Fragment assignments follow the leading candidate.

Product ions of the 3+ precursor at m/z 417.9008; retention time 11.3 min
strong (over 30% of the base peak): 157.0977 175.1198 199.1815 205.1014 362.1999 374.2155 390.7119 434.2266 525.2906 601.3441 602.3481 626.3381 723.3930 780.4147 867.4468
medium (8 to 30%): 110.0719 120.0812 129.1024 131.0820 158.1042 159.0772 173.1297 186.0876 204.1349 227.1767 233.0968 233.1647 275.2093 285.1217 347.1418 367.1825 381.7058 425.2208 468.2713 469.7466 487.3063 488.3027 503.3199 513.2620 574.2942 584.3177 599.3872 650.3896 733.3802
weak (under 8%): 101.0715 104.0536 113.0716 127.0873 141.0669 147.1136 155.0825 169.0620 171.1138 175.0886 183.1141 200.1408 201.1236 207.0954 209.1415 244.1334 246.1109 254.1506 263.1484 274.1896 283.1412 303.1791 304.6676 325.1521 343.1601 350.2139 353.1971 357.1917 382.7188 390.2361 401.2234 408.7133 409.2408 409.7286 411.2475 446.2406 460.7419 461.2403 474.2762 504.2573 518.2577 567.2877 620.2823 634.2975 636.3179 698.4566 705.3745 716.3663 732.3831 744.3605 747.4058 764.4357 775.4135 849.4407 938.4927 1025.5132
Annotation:
175.1198,y1
274.1896,y2
411.2475,y3
468.2713,y4
525.2906,y5
263.1484,y5++
626.3381,y6
723.3930,y7
362.1999,y7++
780.4147,y8
390.7119,y8++
867.4468,y9
434.2266,y9++
938.4927,y10
469.7466,y10++
1025.5132,y11
513.2620,y11++
227.1767,b2
304.6676,y6-H2O++
705.3745,y7-H2O
353.1971,y7-H2O++
381.7058,y8-H2O++
849.4407,y9-H2O
425.2208,y9-H2O++
460.7419,y10-H2O++
504.2573,y11-H2O++
199.1815,a2
127.0873,internal-GP-CO
131.0820,internal-SA-CO
141.0669,internal-SA-H2O
155.0825,internal-GP
159.0772,internal-SA
173.1297,internal-LS-CO
183.1141,internal-LS-H2O
201.1236,internal-LS
246.1109,internal-SAS
343.1601,internal-SGPT
110.0719,imm(H)
461.2403,y10-H2O++ iso1
Likeliest peptide: LLSASGPTGGHVR (prob. 0.99)
Formula: C53H90N18O17; Calculated monoisotopic mass: 1250.6731 Da; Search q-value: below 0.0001; Source protein: Heterodisulfide reductase, A subunit (hdrA, Q729E9); Residues: 360-372; Neutral mass: 1250.681 Da; Residues whose order the peaks leave open: none

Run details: Organisms in this study: Nitratidesulfovibrio vulgaris str. Hildenborough and Methanococcus maripaludis S2. The digest was prepared with trypsin. MS instrument: Orbitrap Exploris 480 | fragmentation: HCD.